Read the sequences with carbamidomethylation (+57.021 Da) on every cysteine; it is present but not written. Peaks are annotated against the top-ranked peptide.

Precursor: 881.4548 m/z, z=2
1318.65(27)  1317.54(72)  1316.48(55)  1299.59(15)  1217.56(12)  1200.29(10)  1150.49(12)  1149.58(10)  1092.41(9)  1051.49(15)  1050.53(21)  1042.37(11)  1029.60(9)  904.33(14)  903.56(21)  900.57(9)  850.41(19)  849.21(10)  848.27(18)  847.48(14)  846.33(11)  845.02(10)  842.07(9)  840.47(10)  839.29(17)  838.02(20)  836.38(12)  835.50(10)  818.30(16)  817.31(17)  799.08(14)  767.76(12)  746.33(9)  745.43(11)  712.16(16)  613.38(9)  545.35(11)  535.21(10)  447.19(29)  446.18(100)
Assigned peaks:
* 446.18 = y4
* 447.19 = y4 iso1
* 545.35 = y5
* 613.38 = b5
* 712.16 = b6
* 745.43 = y7
* 846.33 = y8
* 903.56 = y9
* 1050.53 = y10
* 1051.49 = y10 iso1
* 1149.58 = y11
* 1217.56 = b11
* 1299.59 = b12-NH3
* 1316.48 = b12
Assignment: ELQEIVFGTEAVPSSR
Certainty: firm
Mods: none | Formula: C77H124N20O27 | Monoisotopic mass: 1760.8945 Da | Share of listed intensity explained: 46% | Bond coverage: 7 of 15 | Observed mass: 1760.895 Da

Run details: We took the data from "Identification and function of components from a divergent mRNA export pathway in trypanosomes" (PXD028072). The analysed material came from Trypanosoma cruzi Dm28c. Sample conditions: strain: Dm28c; treatment: pull-down bait TcSub2. Protease: trypsin. Mass spectrometer: LTQ Orbitrap XL ETD. The fragment scans are low resolution (about ±0.5 m/z).